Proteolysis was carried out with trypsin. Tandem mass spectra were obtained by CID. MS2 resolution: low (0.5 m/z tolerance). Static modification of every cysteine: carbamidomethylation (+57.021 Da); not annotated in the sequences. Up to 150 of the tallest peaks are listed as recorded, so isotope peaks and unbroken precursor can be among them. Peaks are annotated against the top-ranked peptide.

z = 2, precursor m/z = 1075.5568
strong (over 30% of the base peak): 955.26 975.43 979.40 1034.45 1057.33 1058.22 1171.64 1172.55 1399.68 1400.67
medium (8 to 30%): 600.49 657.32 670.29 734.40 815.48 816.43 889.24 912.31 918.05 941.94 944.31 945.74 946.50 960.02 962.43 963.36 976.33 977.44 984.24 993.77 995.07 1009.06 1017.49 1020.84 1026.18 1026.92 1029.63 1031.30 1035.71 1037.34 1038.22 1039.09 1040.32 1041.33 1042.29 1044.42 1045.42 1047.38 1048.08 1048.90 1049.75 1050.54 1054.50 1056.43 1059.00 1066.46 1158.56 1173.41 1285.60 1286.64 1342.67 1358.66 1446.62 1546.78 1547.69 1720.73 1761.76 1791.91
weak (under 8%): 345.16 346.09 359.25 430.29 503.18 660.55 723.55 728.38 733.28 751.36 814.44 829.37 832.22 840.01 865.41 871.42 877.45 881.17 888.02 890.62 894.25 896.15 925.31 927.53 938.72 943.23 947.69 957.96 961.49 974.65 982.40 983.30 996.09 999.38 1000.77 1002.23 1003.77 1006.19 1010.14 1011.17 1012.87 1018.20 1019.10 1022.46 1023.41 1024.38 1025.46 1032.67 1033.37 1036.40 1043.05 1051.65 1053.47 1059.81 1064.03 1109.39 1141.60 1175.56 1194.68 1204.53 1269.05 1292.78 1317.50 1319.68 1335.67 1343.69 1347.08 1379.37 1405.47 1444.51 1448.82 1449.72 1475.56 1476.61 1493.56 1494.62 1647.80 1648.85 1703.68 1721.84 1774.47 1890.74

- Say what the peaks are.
  1171.64 y12, 1399.68 y15, 955.26 y19++, 1172.55 y12 iso1, 975.43 y10, 979.40 b9, 1400.67 y15 iso1, 1546.78 y16, 962.43 b9-NH3, 657.32 y7, 815.48 y9, 1547.69 y16 iso1, 976.33 y10 iso1, 1342.67 y14, 1285.60 y13, 1761.76 y18, 1158.56 b11-NH3, 734.40 b6-NH3, 1286.64 y13 iso1, 1066.46 prec-H2O++, 1720.73 b17, 1791.91 b18, 963.36 b9-NH3 iso1, 816.43 y9 iso1, 600.49 y6, 1175.56 b11, 1648.85 y17 iso1, 1703.68 b17-NH3, 751.36 b6, 1721.84 b17 iso1, 1476.61 b14-NH3, 1335.67 b12, 503.18 b4, 961.49 b9-H2O, 359.25 y3, 1647.80 y17, 430.29 y4, 1493.56 b14, 733.28 b6-H2O, 865.41 b8, 1343.69 y14 iso1, 1475.56 b14-H2O, 728.38 y8, 1317.50 b12-H2O

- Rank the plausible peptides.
  1) IQFNTFGGNPVCSAGGLAVLK	99%

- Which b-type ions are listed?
  b4, b6, b8, b9, b11, b12, b14, b17 and b18.

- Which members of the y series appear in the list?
  y3, y4, y6, y7, y8, y9, y10, y12, y13, y14, y15, y16, y17, y18 and y19.

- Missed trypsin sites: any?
  No.